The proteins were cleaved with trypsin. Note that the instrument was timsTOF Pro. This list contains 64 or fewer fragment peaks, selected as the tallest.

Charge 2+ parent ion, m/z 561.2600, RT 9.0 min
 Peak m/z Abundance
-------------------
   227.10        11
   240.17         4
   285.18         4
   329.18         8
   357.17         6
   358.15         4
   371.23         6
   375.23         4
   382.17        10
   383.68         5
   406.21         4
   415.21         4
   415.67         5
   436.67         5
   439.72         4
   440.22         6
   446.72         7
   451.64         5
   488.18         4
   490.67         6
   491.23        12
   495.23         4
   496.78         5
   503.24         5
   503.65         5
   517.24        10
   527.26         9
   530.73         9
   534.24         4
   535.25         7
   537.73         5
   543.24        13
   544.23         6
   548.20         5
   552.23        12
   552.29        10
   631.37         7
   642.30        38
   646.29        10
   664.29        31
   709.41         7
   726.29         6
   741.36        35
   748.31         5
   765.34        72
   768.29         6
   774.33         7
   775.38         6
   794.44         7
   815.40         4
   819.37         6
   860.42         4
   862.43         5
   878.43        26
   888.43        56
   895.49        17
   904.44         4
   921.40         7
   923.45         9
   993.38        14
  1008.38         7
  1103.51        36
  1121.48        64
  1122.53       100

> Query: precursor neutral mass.
1120.505 Da, i.e. (m/z − 1.00728) × 2.

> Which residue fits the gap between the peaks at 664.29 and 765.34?
Delta = 101.05; match: threonine (T) (residue mass 101.05).

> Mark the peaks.
406.21 -> y3, 439.72 -> y7++, 440.22 -> b5-H2O, 495.23 -> y8-H2O++, 517.24 -> y4-H2O, 535.25 -> y4, 646.29 -> y5-H2O, 664.29 -> y5, 748.31 -> y6-NH3, 765.34 -> y6, 860.42 -> y7-H2O, 878.43 -> y7

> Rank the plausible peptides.
1. GGELTEEQMK - very strong